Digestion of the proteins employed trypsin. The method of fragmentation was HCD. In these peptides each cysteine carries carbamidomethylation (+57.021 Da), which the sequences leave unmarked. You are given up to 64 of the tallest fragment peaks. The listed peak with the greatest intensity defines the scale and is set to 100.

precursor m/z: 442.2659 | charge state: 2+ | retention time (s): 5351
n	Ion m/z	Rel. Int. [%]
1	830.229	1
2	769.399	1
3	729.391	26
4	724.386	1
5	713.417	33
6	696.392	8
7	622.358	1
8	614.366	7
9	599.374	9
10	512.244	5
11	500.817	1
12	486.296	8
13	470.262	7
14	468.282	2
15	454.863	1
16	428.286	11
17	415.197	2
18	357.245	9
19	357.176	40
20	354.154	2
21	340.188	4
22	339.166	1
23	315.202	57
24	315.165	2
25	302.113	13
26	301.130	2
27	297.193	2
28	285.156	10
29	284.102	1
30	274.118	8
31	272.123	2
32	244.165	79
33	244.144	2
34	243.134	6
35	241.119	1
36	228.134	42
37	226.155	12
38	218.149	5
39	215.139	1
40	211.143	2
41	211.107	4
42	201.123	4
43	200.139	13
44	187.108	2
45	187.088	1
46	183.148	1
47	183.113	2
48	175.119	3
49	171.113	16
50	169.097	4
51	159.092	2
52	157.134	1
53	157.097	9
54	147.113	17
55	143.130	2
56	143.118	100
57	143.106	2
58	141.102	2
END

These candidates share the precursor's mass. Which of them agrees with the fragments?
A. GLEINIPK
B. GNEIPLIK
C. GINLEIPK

C, sequence GINLEIPK. How many b and y ions does each candidate match? 5 for A, 1 for B and 8 for C.

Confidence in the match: 0.99
Identified fragments:
143.118	a2
244.165	y2
228.134	internal IN
357.176	internal NLE
713.417	y6
147.113	y1
171.113	b2
200.139	internal IN-CO
226.155	y2-H2O
285.156	b3
357.245	y3
599.374	y5
696.392	y6-NH3
486.296	y4
470.262	internal INLE
243.134	internal LE
340.188	internal EIP
468.282	y4-H2O
211.143	internal IP
339.166	internal NLE-H2O
183.148	internal IP-CO
215.139	internal LE-CO
622.358	b6-H2O